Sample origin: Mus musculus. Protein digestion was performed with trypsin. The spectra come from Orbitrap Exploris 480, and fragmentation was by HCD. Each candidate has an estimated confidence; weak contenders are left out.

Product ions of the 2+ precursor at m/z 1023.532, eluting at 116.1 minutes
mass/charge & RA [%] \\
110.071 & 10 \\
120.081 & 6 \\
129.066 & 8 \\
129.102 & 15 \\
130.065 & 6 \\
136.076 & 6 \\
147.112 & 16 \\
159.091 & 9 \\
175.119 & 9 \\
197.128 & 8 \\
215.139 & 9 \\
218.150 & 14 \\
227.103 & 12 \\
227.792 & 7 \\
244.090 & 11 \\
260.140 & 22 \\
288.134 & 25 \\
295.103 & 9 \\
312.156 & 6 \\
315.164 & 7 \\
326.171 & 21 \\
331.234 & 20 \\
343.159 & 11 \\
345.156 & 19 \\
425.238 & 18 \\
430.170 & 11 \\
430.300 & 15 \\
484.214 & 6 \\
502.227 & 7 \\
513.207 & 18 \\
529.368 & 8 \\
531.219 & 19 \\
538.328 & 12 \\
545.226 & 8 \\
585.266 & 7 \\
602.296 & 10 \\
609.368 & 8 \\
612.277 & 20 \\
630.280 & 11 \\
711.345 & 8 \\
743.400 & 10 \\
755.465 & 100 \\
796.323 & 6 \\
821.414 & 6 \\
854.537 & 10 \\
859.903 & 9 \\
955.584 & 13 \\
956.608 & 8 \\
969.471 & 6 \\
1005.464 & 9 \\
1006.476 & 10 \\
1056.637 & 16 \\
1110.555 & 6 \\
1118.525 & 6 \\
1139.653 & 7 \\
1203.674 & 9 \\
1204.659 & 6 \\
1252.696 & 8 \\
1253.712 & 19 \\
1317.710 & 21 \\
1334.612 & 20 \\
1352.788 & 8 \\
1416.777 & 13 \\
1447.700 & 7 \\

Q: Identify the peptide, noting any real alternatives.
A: TWGADVVNM(+15.99)TTVPEVVLAK
How sure: confident
Close rivals: none in contention

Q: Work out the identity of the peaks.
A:
y1 147.11
y2 218.15
y3 331.23
y4 430.30
y5 529.37
y7 755.47
y8 854.54
y9 955.58
y10 1056.64
y11 1203.67
y12 1317.71
y13 1416.78
b2 288.13
b3 345.16
b5 531.22
b6 630.28
y1-H2O 129.10
y12-CH4SO 1253.71
b5-H2O 513.21
b6-H2O 612.28
b7-H2O 711.35
a2 260.14
a6 602.30
int GA 129.07
int VP 197.13
int PE 227.10
int VPE 326.17
int GADV 343.16
int VPEV 425.24
int WGAD 430.17
imm W 159.09

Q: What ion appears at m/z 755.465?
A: The identity of the m/z 755.465 peak is y7: the last 7 residues (PEVVLAK), charge 1+.